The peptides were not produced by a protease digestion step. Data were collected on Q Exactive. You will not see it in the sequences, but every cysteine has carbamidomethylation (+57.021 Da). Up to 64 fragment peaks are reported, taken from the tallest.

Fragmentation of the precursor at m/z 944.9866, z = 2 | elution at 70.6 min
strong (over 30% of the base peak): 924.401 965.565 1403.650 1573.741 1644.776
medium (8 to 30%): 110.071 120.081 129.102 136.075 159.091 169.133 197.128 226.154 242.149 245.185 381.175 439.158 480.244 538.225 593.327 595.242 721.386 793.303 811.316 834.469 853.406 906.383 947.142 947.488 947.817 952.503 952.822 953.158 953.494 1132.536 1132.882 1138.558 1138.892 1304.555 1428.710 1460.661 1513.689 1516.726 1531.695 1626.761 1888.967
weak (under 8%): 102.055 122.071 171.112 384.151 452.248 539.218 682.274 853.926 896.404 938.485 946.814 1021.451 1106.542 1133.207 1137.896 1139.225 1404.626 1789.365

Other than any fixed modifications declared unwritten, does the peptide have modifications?
No, none.

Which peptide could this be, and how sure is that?
ADHDVGSELPPEGVLGALL
Probability correct: 99%

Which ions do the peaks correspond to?
102.055 = immonium E, 110.071 = immonium H, 171.112 = int LG, 242.149 = int LGA, 245.185 = y2, 381.175 = int PPEG, 439.158 = b4, 480.244 = int PPEGV, 538.225 = b5, 593.327 = int PPEGVL, 595.242 = b6, 682.274 = b7, 793.303 = b8-H2O, 811.316 = b8, 896.404 = a9, 906.383 = b9-H2O, 924.401 = b9, 965.565 = y10, 1021.451 = b10, 1304.555 = b13, 1403.650 = b14, 1516.726 = b15, 1573.741 = b16, 1626.761 = b17-H2O, 1644.776 = b17, 1888.967 = precursor

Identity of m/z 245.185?
m/z 245.185 is identified as y2, representing the last 2 residues (LL), charge 1+.

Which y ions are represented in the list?
y2 and y10.

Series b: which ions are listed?
b4, b5, b6, b7, b8, b9, b10, b13, b14, b15, b16 and b17.